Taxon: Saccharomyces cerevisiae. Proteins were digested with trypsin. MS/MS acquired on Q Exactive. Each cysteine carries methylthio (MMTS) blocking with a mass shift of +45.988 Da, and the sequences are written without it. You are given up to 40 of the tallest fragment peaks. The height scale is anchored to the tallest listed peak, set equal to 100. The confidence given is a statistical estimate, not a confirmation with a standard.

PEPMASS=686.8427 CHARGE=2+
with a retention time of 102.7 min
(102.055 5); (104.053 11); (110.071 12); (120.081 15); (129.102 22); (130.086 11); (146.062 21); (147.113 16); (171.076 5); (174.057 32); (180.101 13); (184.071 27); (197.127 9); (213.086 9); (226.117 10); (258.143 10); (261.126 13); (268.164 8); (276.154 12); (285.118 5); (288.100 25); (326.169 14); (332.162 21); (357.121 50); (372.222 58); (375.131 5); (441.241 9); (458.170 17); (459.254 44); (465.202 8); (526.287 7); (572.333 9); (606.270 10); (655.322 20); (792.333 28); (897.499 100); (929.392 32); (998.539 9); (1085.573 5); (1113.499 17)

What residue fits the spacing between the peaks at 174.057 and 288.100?
Taking the difference yields 114.043, in agreement with asparagine (N), residue mass 114.043.

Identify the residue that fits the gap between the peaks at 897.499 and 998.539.
The step is 101.040; threonine (T) has residue mass 101.048 and matches it.

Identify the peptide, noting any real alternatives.
(ac)-MNSTPDLISPQK
Assignment confidence: 99%

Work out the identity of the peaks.
147.113 → y1
372.222 → y3
459.254 → y4
572.333 → y5
897.499 → y8
998.539 → y9
1085.573 → y10
174.057 → b1
288.100 → b2
375.131 → b3
129.102 → y1-H2O
130.086 → y1-NH3
258.143 → y2-NH3
441.241 → y4-H2O
357.121 → b3-H2O
458.170 → b4-H2O
146.062 → a1
213.086 → int(PD)
226.117 → int(PQ)
326.169 → int(PDL)
526.287 → int(PDLIS)
104.053 → immonium M

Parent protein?
Low-affinity glucose transporter HXT1 (HXT1, P32465), residues 1 to 12 (not unique: other genes encoding it, 1).

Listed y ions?
y1, y3, y4, y5, y8, y9 and y10.

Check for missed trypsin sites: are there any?
No site was missed.